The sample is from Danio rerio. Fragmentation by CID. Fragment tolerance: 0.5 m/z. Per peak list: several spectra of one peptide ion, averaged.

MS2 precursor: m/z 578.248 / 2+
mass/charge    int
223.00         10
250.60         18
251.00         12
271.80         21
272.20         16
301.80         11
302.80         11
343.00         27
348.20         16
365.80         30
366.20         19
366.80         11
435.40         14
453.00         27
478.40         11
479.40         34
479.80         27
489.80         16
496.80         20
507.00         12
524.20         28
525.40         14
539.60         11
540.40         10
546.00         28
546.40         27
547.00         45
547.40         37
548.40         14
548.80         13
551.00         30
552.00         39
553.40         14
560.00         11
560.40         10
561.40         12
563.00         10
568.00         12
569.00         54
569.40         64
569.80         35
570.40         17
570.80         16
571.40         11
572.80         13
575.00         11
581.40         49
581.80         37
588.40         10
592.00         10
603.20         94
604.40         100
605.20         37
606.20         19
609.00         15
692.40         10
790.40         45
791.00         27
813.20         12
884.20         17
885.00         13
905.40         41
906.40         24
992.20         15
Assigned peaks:
271.80 → y2
343.00 → y3
547.00 → y5
604.40 → y6
790.40 → y7
905.40 → y8
453.00 → y8^2+
992.20 → y9
496.80 → y9^2+
251.00 → b2
365.80 → b3
552.00 → b4
609.00 → b5
813.20 → b7
884.20 → b8
223.00 → a2
569.40 → parent-18^2+
906.40 → y8 13C
Shortlist:
- YSDWGGM(ox)APR	high
Molecular formula: C50H70N14O16S; Theoretical neutral mass: 1154.4815 Da; Cleavages seen: 7 of 9; Residues the ladder does not order: G6-M7, P9-R10